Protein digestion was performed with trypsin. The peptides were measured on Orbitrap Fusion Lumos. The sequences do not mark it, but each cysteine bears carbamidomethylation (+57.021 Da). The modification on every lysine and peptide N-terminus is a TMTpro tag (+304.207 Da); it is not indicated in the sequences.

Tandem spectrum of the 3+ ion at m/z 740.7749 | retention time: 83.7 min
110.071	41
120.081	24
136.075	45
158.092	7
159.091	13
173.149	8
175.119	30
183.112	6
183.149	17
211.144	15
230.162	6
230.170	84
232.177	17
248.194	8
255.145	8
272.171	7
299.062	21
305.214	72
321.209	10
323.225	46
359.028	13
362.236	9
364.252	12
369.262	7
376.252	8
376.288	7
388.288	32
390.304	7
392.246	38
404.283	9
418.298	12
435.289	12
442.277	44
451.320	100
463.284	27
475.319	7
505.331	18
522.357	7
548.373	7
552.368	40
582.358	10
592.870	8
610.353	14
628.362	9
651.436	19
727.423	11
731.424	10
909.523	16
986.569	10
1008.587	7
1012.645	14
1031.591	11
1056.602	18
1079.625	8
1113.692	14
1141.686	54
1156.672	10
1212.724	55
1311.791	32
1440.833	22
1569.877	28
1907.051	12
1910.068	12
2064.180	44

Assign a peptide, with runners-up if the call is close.
KFQEAVEEVTK [0.99]

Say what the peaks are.
451.320 y1 | 305.214 intact tag | 1212.724 b5 | 1141.686 b4 | 552.368 y2 | 1311.791 b6 | 1569.877 b8 | 120.081 immonium F | 1440.833 b7 | 651.436 y3 | 909.523 y5 | 1113.692 a4 | 1012.645 b3 | 1079.625 y7 | 369.262 b1^2 | 1008.587 y6

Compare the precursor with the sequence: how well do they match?
With a calculated m/z of 740.7734, the error comes to +2.0 ppm.